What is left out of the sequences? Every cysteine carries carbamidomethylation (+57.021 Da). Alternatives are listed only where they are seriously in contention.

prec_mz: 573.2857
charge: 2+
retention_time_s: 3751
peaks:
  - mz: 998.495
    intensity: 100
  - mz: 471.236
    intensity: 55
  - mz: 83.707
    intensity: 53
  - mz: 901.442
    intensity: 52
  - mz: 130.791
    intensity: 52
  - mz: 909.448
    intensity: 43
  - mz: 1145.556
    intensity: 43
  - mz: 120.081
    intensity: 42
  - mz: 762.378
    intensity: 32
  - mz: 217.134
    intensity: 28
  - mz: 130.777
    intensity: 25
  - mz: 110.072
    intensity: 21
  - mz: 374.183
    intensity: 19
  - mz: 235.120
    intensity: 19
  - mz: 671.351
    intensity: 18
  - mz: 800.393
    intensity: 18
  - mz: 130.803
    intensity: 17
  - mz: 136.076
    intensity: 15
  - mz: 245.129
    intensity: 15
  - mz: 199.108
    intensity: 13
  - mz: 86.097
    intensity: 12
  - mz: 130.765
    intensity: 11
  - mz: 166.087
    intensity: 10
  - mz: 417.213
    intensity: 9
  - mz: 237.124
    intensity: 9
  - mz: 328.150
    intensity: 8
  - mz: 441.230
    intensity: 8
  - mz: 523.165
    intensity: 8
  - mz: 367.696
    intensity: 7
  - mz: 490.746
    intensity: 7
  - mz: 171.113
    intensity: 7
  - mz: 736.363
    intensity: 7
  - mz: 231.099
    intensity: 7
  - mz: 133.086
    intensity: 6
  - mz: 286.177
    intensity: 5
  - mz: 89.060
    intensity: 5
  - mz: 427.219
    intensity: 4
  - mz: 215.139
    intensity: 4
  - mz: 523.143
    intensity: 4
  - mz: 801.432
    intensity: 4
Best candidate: FPTEVTPHAF [firm]
Modified residues: none | Formula: C55H76N12O15 | Mass error: +1.3 ppm | Explained intensity: 65% | From protein: Receptor-type tyrosine-protein phosphatase zeta (PTPRZ1, P23471) | Protein's organism: Homo sapiens | Neutral mass: 1144.557 Da | Stretches of unproven order: V5-T6
Peak assignments: immonium H 110.072 | immonium F 120.081 | y1 166.087 | int(PT-CO) 171.113 | int(PT) 199.108 | a2 217.134 | int(TE) 231.099 | int(PH) 235.120 | y2 237.124 | b2 245.129 | int(PTE) 328.150 | y3 374.183 | int(PTEV) 427.219 | y4 471.236 | b9²⁺ 490.746 | y6 671.351 | y7 800.393 | y8 901.442 | b8 909.448 | y9 998.495 | parent 1145.556

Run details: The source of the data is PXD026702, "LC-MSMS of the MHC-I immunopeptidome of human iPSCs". The material is from Homo sapiens. Protease treatment was omitted before the peptides were measured. Instrument used: Q Exactive HF.